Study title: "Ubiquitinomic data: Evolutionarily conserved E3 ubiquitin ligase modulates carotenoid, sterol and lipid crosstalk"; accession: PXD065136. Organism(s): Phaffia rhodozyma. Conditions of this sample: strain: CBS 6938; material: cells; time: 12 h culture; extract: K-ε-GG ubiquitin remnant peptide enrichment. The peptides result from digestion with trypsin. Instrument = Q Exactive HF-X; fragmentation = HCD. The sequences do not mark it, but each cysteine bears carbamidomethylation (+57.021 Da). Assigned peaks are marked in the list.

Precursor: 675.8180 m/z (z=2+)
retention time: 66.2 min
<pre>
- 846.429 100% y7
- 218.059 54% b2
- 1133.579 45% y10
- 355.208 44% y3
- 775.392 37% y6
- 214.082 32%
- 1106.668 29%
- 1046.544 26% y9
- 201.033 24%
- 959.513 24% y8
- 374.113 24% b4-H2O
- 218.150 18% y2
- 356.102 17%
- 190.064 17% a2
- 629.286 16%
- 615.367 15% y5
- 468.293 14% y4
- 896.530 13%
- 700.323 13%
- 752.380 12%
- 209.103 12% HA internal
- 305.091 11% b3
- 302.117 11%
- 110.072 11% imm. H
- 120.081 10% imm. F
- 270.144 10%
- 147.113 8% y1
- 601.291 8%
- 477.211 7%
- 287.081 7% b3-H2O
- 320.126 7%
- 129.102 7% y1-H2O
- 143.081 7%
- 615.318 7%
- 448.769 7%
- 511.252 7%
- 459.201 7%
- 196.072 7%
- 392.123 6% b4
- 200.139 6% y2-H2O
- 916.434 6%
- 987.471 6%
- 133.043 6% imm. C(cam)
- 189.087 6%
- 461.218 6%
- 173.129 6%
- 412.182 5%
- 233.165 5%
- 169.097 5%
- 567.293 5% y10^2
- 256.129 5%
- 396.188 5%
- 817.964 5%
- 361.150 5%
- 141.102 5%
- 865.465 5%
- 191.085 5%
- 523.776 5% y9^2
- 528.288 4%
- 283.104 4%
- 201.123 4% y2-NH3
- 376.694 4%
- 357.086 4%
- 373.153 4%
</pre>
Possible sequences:
1) GCSSIACFLHAK [confident]
Mods: only the fixed ones; Formula: C57H91N17O17S2; Precursor mass error: -0.4 ppm; Source protein: Aspartic peptidase a1 (A0A0F7STC8); Organism: Phaffia rhodozyma; Measured neutral mass: 1349.621 Da